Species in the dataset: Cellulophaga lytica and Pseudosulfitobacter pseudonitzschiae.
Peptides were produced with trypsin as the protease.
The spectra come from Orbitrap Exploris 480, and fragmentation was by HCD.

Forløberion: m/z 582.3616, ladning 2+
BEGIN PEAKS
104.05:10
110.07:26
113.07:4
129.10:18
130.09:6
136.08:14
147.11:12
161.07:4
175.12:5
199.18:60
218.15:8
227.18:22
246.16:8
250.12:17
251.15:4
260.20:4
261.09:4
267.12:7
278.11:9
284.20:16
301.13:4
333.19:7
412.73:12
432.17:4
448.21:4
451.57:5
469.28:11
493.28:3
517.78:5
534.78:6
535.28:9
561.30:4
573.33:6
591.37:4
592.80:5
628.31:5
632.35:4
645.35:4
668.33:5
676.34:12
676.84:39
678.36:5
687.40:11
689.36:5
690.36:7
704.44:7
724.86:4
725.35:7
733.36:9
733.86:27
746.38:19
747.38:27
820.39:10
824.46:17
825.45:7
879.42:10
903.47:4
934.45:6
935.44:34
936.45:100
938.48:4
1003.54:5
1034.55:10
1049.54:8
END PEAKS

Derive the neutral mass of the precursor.
Using (m/z − 1.00728) × 2, the mass is 1162.709 Da.

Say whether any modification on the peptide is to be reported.
Negative.

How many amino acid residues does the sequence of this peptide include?
10 residues in total.

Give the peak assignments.
y1 at 147.11, y2 at 218.15, y6 at 687.40, y7 at 824.46, y7²⁺ at 412.73, y8²⁺ at 469.28, b2 at 227.18, b5 at 591.37, b6 at 704.44, y1-H2O at 129.10, y1-NH3 at 130.09, a2 at 199.18, imm(H) at 110.07

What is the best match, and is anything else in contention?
{"LLIHNIIEAK": "very high"}
Probably co-isolated: IIGMGGALDSAR/2 at m/z 580.81, with y1 at 175.12, y2 at 246.16, b3 at 284.20, y3 at 333.19, y5 at 561.30, y7 at 689.36, y8 at 746.38, y10 at 934.45